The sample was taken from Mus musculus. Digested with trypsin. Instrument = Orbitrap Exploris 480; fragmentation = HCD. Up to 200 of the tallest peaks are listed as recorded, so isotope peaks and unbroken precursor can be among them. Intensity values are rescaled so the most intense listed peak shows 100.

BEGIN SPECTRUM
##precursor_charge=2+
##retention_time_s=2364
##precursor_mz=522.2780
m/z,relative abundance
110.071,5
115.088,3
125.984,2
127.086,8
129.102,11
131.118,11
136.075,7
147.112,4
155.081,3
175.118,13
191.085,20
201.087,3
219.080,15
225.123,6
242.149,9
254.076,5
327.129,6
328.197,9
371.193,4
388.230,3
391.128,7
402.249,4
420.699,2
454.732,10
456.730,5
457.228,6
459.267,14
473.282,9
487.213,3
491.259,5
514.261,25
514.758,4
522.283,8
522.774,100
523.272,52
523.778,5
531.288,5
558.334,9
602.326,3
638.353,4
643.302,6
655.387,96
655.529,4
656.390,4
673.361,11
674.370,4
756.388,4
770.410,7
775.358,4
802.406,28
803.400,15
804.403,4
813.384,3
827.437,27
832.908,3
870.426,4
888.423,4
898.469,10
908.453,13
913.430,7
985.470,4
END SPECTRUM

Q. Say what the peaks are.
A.
175.118 → y1
402.249 → y3
473.282 → y4
602.326 → y5
673.361 → y6
802.406 → y7
242.149 → b2
371.193 → b3
913.430 → y8-NH3
456.730 → y8-H2O++
225.123 → b2-NH3
674.370 → y6 M+1

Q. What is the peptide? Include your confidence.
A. LQEAEANLR (confidence 0.99)
Probable second peptide in the scan: M(+15.99)AGDPVANVR (2+), giving b2 219.080, y3 388.230, b4 391.128, y4 459.267, y5 558.334, y6 655.387, y7 770.410, y8 827.437, y9 898.469